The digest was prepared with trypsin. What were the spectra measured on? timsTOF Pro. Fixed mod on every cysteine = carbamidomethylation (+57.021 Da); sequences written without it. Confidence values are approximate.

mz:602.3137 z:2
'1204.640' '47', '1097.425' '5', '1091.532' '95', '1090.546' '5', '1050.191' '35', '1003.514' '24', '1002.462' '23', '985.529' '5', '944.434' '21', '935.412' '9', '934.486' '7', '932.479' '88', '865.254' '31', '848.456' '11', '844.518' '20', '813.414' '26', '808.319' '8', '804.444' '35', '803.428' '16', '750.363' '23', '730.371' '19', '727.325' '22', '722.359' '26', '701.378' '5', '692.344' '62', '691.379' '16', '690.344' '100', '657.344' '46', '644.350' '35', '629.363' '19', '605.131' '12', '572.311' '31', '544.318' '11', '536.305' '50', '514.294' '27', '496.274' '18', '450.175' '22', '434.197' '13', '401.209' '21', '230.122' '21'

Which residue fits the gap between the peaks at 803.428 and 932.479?
The spacing of 129.051 matches glutamate (E), whose residue mass is 129.043.

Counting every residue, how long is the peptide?
Length: 11 residues.

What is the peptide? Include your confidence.
- LSAEITDLGER - very strong, 99%

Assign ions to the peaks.
b4 at 401.209, b5-H2O at 496.274, b5 at 514.294, y6 at 690.344, b7 at 730.371, y7 at 803.428, y8 at 932.479, y9 at 1003.514, y10 at 1090.546

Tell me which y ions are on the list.
y6, y7, y8, y9 and y10.

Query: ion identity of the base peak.
Assignment for m/z 690.344: y6, i.e. the last 6 residues (TDLGER), charge 1+.

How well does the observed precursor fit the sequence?
From the calculated m/z, 602.3144, an error of -1.2 ppm follows.